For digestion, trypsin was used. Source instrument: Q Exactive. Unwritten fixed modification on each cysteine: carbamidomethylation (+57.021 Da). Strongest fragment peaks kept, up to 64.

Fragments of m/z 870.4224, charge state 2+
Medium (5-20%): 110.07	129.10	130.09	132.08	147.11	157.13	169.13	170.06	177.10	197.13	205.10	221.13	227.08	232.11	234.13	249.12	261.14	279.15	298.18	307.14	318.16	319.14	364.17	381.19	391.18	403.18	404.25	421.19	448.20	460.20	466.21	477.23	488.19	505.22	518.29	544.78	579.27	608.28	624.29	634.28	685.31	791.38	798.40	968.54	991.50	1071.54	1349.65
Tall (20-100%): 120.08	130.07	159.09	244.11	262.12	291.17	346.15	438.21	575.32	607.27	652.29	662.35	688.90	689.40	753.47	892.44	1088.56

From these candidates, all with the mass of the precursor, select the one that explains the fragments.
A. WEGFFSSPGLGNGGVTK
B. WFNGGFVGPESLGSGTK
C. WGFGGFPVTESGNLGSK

C: WGFGGFPVTESGNLGSK. Matched b and y ion counts: 3 for A, 3 for B and 16 for C.

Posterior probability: 0.99
Fragment assignments:
- imm F, 120.08
- y1-H2O, 129.10
- y1-NH3, 130.09
- y1, 147.11
- imm W, 159.09
- int PV-CO, 169.13
- int GF-CO, 177.10
- int PV, 197.13
- int GF, 205.10
- b2, 244.11
- int GFG, 262.12
- y3, 291.17
- int PVT, 298.18
- int GFGG, 319.14
- b3, 391.18
- y4, 404.25
- y9-NH3++, 438.21
- b4, 448.20
- a5, 477.23
- b5, 505.22
- y5, 518.29
- y11++, 544.78
- y6, 575.32
- a6, 624.29
- b6-H2O, 634.28
- b6, 652.29
- y7, 662.35
- y8, 791.38
- y9, 892.44
- y10, 991.50
- y11-NH3, 1071.54
- y11, 1088.56